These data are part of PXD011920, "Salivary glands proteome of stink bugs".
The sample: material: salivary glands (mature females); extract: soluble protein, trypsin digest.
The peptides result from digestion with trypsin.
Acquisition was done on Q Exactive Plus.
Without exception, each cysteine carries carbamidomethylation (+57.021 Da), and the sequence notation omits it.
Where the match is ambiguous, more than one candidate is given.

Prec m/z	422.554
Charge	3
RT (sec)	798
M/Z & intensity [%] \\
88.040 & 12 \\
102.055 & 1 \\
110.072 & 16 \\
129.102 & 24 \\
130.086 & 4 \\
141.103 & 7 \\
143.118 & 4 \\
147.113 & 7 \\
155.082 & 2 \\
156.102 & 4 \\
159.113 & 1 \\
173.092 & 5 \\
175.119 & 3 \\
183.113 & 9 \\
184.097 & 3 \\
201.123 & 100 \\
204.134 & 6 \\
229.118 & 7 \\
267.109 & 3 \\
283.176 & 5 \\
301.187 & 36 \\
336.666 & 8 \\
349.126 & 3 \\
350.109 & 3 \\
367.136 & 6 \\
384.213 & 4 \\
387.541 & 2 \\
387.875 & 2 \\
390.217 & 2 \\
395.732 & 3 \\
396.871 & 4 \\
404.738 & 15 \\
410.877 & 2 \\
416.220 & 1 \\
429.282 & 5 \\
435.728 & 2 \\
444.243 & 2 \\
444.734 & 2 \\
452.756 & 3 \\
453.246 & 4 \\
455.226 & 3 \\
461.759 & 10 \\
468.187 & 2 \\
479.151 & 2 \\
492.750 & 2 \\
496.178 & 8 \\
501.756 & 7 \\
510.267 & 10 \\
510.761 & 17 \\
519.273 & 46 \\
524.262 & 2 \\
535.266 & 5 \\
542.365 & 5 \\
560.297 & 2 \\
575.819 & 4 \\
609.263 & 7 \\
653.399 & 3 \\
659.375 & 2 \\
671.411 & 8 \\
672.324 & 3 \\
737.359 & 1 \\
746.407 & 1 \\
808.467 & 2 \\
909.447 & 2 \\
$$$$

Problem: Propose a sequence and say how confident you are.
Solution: DLDNHEIKPGK
Match confidence: near certain, 99%
Could also be: none

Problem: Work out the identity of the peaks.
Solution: 201.123: a2; 519.273: y9++; 301.187: y3; 129.102: y1-H2O; 510.761: y9-NH3++; 110.072: imm(H); 404.738: y7++; 88.040: a1; 461.759: y8++; 510.267: y9-H2O++; 496.178: int DNHE; 671.411: y6; 229.118: b2; 147.113: y1; 204.134: y2; 367.136: int DNH; 429.282: y4; 542.365: y5; 283.176: y3-H2O; 130.086: y1-NH3; 453.246: y8-NH3++; 575.819: y10++; 384.213: y10+++; 395.732: y7-H2O++; 653.399: y6-H2O; 267.109: int HE; 452.756: y8-H2O++; 808.467: y7; 155.082: int PG; 102.055: imm(E)